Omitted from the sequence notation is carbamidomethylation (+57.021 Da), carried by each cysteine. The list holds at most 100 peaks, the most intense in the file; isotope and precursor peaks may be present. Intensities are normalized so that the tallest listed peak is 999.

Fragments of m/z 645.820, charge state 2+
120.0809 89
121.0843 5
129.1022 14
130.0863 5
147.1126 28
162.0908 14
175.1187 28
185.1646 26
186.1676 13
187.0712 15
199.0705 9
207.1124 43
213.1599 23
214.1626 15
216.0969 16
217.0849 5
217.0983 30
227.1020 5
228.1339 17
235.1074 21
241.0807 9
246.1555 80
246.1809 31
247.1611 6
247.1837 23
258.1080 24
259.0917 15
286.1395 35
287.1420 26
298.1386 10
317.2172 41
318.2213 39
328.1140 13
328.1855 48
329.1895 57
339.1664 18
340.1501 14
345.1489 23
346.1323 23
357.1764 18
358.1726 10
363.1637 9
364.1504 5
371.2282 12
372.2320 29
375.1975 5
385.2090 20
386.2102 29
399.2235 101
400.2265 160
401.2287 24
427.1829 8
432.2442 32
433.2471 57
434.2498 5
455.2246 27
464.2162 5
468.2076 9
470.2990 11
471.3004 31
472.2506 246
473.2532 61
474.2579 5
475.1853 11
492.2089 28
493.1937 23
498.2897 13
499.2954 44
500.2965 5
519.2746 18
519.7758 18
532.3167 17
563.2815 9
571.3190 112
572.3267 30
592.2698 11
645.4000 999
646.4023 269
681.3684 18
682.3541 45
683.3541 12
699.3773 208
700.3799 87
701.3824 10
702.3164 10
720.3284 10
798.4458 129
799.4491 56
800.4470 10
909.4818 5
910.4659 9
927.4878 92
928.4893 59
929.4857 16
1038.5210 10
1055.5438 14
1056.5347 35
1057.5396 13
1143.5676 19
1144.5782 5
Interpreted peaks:
175.1187 y1 +R
246.1555 y2 +A
375.1975 y3 +E
472.2506 y4 +P
571.3190 y5 +V
699.3773 y6 +Q
798.4458 y7 +V
927.4878 y8 +E
1056.5347 y9 +Q(+0.98)
1143.5676 y10 +S
235.1074 b2 +FS
364.1504 b3 +Q(+0.98)
493.1937 b4 +E
358.1726 y3-NH3
455.2246 y4-NH3
681.3684 y6-H2O
682.3541 y6-NH3
909.4818 y8-H2O
910.4659 y8-NH3
1038.5210 y9-H2O
563.2815 y10-H2O(2+)
217.0983 b2-H2O
475.1853 b4-H2O
207.1124 a2
227.1020 int. PE
228.1339 int. VQ
241.0807 int. Q(+0.98)E-H2O
259.0917 int. Q(+0.98)E
298.1386 int. PEA
339.1664 int. EVQ-H2O
357.1764 int. EVQ
120.0809 imm(F)
121.0843 imm(F)+i
247.1611 y2+i
473.2532 y4+i
474.2579 y4+2i
572.3267 y5+i
683.3541 y6-NH3+i
700.3799 y6+i
701.3824 y6+2i
799.4491 y7+i
800.4470 y7+2i
928.4893 y8+i
929.4857 y8+2i
1057.5396 y9+i
1144.5782 y10+i
Assignment: FSQ(+0.98)EVQVPEAR - almost certain, 99%
PTMs: deamidation on Q3 | Bond coverage: 10 of 10 | Source protein: Ribonucleoside-diphosphate reductase subunit M2 B (RRM2B, Q7LG56) | Residues whose order the peaks leave open: none

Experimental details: The sample under study is from Homo sapiens. Proteins were digested with trypsin. Fragmentation | HCD.